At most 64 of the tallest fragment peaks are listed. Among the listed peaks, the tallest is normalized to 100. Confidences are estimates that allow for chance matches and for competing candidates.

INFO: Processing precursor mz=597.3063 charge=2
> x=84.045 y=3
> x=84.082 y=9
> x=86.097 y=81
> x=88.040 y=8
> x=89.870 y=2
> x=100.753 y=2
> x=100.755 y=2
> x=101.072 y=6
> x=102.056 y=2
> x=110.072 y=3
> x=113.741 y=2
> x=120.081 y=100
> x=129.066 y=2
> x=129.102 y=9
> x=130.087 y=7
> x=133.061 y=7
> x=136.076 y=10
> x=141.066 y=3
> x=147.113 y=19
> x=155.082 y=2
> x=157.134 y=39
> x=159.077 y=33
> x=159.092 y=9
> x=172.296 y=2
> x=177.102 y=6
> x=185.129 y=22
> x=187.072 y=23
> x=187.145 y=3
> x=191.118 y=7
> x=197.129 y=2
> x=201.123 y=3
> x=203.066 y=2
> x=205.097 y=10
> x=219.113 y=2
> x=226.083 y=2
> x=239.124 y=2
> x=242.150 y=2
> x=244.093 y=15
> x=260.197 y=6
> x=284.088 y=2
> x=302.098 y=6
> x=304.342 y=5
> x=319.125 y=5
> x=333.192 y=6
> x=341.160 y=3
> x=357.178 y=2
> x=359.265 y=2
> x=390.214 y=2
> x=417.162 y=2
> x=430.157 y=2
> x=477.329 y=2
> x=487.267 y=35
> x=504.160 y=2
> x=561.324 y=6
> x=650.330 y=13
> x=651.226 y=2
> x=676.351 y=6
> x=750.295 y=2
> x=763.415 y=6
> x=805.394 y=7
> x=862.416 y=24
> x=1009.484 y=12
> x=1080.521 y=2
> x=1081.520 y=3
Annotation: 147.113 (y1 +K) | 260.197 (y2 +I) | 359.265 (y3 +V) | 561.324 (y5 +SD) | 676.351 (y6 +D) | 805.394 (y7 +E) | 862.416 (y8 +G) | 1009.484 (y9 +F) | 1080.521 (y10 +A) | 185.129 (b2 +LA) | 129.102 (y1-H2O) | 130.087 (y1-NH3) | 157.134 (a2) | 177.102 (int FG-CO) | 191.118 (int AF-CO) | 203.066 (int DS) | 205.097 (int FG) | 219.113 (int AF) | 417.162 (int DSDV) | 84.045 (Imm-E-H2O) | 84.082 (Imm-K-NH3) | 86.097 (Imm-L/I) | 88.040 (Imm-D) | 102.056 (Imm-E) | 120.081 (Imm-F) | 1081.520 (y10 isotope)
Possible peptides:
1. LAFGEDSDVIK (confident)
Chemical formula: C53H84N12O19
Calculated mass: 1192.5976 Da
Precursor error: +0.4 ppm
Bonds covered: 9 of 10
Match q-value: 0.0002
Precursor neutral mass: 1192.598 Da
Stretches of unproven order: S7-D8
Further peaks fit a co-eluting peptide: DADQIYPGWK/2 at m/z 596.79, with 187.072 (b2) | 302.098 (b3) | 333.192 (y2) | 390.214 (y3) | 430.157 (b4) | 487.267 (y4) | 650.330 (y5) | 763.415 (y6)

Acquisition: The sample was digested using trypsin. Instrument | Q Exactive.